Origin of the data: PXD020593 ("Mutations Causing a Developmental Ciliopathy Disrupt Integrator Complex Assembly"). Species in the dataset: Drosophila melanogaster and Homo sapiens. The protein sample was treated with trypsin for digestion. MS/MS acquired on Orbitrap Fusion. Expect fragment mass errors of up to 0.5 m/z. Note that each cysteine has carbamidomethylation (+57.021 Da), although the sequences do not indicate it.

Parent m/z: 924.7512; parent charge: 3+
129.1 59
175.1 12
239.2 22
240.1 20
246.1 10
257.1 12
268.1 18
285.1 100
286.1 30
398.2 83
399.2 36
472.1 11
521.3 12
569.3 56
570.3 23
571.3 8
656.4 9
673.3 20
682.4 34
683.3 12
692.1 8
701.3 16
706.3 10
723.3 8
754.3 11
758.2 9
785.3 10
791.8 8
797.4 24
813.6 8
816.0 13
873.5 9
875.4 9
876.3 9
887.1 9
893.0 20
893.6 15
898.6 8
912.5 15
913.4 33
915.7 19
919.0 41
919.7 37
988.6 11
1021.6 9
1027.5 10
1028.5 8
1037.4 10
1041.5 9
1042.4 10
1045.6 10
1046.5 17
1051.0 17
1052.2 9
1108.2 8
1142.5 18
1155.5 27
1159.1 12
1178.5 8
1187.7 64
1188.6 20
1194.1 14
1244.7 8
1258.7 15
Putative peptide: KQEATDRPDGGMDNDDDDDIPLLAR, 0.99
Modified residues: none
Calculated monoisotopic mass: 2771.2304 Da
Mass error: +0.5 ppm
Share of listed intensity explained: 50%
Backbone bonds with an ion: 17 of 24
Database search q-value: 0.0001
From protein: DNA topoisomerase 1 (Top1, P30189)
Residues: 338-362
Taxon: Drosophila melanogaster
Neutral mass: 2771.232 Da
Matched peaks:
- b2++, 129.1
- y1+, 175.1
- b2-H2O+, 239.2
- y2+, 246.1
- b2+, 257.1
- y5++, 285.1
- y4+, 472.1
- b9++, 521.3
- y5+, 569.3
- y5+ iso1, 570.3
- b6+, 673.3
- y6+, 682.4
- y6+ iso1, 683.3
- b13++, 701.3
- b14++, 758.2
- y7+, 797.4
- b15++, 816.0
- b16++, 873.5
- y8+, 912.5
- prec-H2O+++, 919.0
- b18++, 988.6
- y9+, 1027.5
- b9+, 1041.5
- y20++, 1108.2
- y10+, 1142.5
- b11+, 1155.5
- y22++, 1194.1
- y23++, 1258.7